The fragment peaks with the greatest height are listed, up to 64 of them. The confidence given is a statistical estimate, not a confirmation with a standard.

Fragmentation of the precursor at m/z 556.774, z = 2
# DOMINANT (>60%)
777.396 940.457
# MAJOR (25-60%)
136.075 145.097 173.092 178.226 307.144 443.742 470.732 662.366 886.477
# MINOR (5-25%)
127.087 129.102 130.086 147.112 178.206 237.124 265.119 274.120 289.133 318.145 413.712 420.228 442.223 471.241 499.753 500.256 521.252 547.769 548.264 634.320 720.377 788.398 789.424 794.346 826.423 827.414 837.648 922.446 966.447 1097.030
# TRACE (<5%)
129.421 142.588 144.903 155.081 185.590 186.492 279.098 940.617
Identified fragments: y_1 +K (147.112), y_2 +C[Carbamidomethyl] (307.144), y_3 +L (420.228), y_4 +K[GG] (662.366), y_5 +D (777.396), y_6 +Y (940.457), y_6 2+ (470.732), y_7 2+ +T (521.252), b_2 +AT (173.092), b_7 (966.447), y_1-H2O (129.102), y_1-NH3 (130.086), y_2-H2O (289.133), y_6-H2O (922.446), b_2-H2O (155.081), b_3-H2O (318.145), b_6-H2O (788.398), a_2 (145.097), parent-H2O 2+ (547.769), parent-NH3 2+ (548.264), TY-CO internal (237.124), TY internal (265.119), LC[Carbamidomethyl] internal (274.120), YD internal (279.098), YDK[GG]L internal (634.320), imm(Y) (136.075)
Peptide: ATYDK[GG]LC[Carbamidomethyl]K 0.99
Elemental formula: C47H77N13O16S
Monoisotopic mass: 1111.5332 Da
Matched intensity: 71%
Bonds covered: 7 of 7
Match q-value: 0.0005
Protein match: Small ribosomal subunit protein eS25 (RPS25, P62851)
Protein positions: 53-60
Taxon: Homo sapiens
Order not shown by the fragments: none

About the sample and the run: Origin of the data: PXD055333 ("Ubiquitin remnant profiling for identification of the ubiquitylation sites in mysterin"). Sample: Homo sapiens. The sample: strain: HEK293T; material: cells; extract: K-ε-GG ubiquitin remnant peptide enrichment. Peptides were generated by digestion with trypsin. Fragmentation was carried out by HCD, with Orbitrap Fusion Lumos as the instrument.